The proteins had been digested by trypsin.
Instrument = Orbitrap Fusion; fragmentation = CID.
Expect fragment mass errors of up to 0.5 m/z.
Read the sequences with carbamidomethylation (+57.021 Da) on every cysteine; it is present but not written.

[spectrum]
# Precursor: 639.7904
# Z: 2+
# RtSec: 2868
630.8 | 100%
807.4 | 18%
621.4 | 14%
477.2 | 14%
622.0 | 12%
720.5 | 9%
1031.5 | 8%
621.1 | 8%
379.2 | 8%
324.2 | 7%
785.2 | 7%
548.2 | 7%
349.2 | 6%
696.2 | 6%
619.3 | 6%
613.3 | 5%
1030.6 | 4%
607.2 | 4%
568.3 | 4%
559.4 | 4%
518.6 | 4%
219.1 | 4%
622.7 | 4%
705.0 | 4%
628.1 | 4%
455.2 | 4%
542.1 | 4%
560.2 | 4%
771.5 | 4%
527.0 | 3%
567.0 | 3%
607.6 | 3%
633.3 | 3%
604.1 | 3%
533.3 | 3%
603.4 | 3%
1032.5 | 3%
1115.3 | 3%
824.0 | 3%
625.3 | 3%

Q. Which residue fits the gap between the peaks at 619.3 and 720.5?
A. Gap: 101.2 | Match: threonine (T) | Residue mass: 101.0

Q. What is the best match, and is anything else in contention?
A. QPDMSTAAGAAMK
Confidence: 0.99
Other candidates: none found

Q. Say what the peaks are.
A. 349.2 = y3, 477.2 = y5, 548.2 = y6, 619.3 = y7, 720.5 = y8, 807.4 = y9, 324.2 = b3-NH3, 455.2 = b4-NH3, 542.1 = b5-NH3, 785.2 = b8-NH3, 630.8 = prec-H2O++

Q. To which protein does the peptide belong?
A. LOV domain-containing protein (AB1Y20_009768, A0AB34K2J2), residues 2395 to 2407.

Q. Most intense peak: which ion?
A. The peak at m/z 630.8 is assigned to prec-H2O++, which represents the whole peptide after loss of water.